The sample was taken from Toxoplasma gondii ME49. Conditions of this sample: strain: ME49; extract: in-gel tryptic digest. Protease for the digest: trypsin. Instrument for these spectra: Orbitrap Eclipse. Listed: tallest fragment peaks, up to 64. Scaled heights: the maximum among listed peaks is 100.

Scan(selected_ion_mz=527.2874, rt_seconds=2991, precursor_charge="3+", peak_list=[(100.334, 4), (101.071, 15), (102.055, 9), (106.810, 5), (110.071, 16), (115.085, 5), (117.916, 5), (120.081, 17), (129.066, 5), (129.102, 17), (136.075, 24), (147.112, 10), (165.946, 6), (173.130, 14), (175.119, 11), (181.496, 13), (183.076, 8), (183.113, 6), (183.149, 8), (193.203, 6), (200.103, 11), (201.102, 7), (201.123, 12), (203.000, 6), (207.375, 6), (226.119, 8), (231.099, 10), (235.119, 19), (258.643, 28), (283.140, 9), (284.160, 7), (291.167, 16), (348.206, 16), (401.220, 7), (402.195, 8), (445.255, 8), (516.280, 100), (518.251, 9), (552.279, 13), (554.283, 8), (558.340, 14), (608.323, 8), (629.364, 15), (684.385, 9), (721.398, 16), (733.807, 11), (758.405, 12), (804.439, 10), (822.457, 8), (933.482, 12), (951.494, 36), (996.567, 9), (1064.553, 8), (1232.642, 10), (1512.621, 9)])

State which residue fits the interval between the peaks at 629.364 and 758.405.
The gap equals 129.041 and corresponds to glutamate (E), which has a residue mass of 129.043.

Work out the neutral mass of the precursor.
Multiplying (m/z − 1.00728) by 3 gives a neutral mass of 1578.840 Da.

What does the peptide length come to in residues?
A total of 14 residues.

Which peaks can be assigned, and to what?
Imm-Q at 101.07, Imm-E at 102.06, Imm-H at 110.07, y1-H2O at 129.10, Imm-Y at 136.08, y1 at 147.11, a2 at 183.15, PQ internal at 226.12, TE internal at 231.10, PH internal at 235.12, y5 2+ at 258.64, PQG internal at 283.14, y3 at 291.17, b3 at 348.21, y4-H2O at 401.22, y4-NH3 at 402.20, b4 at 445.26, y5 at 516.28, b5 at 558.34, y11-NH3 2+ at 608.32, y6 at 629.36, b6 at 721.40, y7 at 758.41, b7-H2O at 804.44, b7 at 822.46, b8-H2O at 933.48, b8 at 951.49, y11 at 1232.64

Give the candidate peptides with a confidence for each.
#1 IPHPLYTELPQGSK (high)

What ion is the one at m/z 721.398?
m/z 721.398 is due to b6, that is, the first 6 residues (IPHPLY), charge 1+.